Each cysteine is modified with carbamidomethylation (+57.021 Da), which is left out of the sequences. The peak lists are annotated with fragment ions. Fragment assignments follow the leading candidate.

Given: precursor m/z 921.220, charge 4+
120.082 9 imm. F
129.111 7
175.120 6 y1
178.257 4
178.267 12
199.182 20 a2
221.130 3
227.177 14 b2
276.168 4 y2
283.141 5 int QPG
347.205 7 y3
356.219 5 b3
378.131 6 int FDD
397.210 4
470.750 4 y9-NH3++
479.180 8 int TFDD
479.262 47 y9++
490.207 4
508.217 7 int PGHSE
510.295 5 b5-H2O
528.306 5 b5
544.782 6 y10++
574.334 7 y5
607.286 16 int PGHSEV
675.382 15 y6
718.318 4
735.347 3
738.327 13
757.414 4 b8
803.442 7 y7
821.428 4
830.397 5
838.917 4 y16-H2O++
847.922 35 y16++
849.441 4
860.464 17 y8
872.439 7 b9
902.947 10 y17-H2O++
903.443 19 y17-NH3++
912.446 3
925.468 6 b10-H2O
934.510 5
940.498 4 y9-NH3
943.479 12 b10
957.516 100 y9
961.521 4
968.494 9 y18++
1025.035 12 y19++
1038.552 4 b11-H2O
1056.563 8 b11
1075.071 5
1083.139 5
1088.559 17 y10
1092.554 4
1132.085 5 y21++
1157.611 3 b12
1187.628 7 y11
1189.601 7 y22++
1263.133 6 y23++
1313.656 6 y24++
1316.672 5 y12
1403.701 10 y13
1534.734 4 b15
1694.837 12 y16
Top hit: IIETATGADALTFDDVLLQPGHSEVMPGQTNIATR [99%]
Modifications: none
Molecular formula: C159H257N43O55S
Theoretical neutral mass: 3680.8356 Da
Intensity explained: 85%
Species: Rhizobium etli
Order not shown by the fragments: T4-A5, T6-A8, L18-Q19, P20-H22, N31-I32

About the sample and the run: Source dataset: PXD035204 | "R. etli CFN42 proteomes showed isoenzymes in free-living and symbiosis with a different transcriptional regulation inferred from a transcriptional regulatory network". The sample material stems from Rhizobium etli CFN 42. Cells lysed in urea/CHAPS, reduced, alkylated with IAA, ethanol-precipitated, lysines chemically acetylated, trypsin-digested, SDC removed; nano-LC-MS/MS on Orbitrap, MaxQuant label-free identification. Sample details: strain: CFN42; material: bacteroids from root nodules; setting: symbiosis with Phaseolus vulgaris; time: 18 days post-inoculation. Protease for the digest: trypsin. The measurements used LTQ as the mass spectrometer and HCD for fragmentation.